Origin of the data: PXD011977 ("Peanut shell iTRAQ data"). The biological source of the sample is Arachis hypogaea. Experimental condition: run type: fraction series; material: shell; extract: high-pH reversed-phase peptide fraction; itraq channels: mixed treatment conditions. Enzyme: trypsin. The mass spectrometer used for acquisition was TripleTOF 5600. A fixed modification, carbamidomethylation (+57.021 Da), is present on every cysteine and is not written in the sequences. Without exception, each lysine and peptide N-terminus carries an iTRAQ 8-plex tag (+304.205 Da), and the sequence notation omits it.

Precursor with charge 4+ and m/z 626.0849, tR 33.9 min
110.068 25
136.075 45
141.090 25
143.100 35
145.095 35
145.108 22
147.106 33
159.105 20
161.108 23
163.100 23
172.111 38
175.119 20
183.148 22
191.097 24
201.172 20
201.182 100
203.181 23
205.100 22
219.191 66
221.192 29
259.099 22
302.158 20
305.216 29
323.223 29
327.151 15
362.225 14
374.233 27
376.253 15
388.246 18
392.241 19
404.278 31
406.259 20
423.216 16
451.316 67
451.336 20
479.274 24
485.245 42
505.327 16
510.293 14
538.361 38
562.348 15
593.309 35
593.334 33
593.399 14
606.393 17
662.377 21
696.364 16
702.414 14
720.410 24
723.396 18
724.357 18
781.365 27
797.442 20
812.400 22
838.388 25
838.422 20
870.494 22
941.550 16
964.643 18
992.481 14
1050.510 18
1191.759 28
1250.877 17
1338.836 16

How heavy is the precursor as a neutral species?
(m/z − 1.00728) × 4 = 2500.310 Da.

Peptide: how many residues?
Peptide length = 21 residues.

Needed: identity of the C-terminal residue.
It is lysine (K).

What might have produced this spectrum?
1. SSGGMGGPGGPGFPLAFGQSK (99%)

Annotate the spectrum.
451.316 = y1 | 538.361 = y2 | 593.309 = b4 | 838.388 = b7 | 479.274 = b2 | 870.494 = y5 | 392.241 = b1 | 724.357 = b5 | 941.550 = y6 | 696.364 = a5 | 992.481 = b9 | 362.225 = y4 2+

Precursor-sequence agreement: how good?
The calculated m/z is 626.0821, so the error is +4.4 ppm.

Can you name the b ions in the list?
b1, b2, b4, b5, b7 and b9.

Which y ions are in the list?
y1, y2, y4, y5 and y6.

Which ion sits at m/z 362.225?
Ion: y4 2+. m/z: 362.225. Corresponds to the last 4 residues (GQSK), charge 2+.